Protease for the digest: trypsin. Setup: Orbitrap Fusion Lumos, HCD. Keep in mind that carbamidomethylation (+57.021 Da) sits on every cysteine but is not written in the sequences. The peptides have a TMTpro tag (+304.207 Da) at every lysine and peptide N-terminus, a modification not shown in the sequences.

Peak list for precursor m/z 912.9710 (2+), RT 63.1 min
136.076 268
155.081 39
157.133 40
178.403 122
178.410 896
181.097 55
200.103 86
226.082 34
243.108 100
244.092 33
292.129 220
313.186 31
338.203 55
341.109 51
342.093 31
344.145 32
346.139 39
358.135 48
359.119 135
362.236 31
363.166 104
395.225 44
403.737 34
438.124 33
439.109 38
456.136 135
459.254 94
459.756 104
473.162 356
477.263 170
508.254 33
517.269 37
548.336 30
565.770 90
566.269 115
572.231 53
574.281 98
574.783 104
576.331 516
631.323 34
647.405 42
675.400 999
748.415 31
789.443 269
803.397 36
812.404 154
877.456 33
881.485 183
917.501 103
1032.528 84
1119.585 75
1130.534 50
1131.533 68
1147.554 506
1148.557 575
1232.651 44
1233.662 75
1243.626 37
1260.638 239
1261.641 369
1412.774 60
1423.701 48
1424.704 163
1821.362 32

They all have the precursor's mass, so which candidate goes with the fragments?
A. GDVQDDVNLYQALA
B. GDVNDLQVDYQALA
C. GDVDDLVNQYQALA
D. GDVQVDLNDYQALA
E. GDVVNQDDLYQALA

E, that is, GDVVNQDDLYQALA.

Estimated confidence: 99%
Annotation: 136.076 (Y immonium), 313.186 (internal VVN), 344.145 (internal DDL), 358.135 (internal NQD), 359.119 (internal QDD), 362.236 (b1+), 363.166 (internal YQA), 459.254 (b2-H2O+), 473.162 (internal NQDD), 477.263 (b2+), 548.336 (a3+), 576.331 (b3+), 647.405 (a4+), 675.400 (b4+), 789.443 (b5+), 917.501 (b6+), 1032.528 (b7+), 1130.534 (b8-NH3+), 1131.533 (b8-NH3+ isotope), 1147.554 (b8+), 1148.557 (b8+ isotope), 1232.651 (a9+), 1260.638 (b9+), 1261.641 (b9+ isotope), 1423.701 (b10+)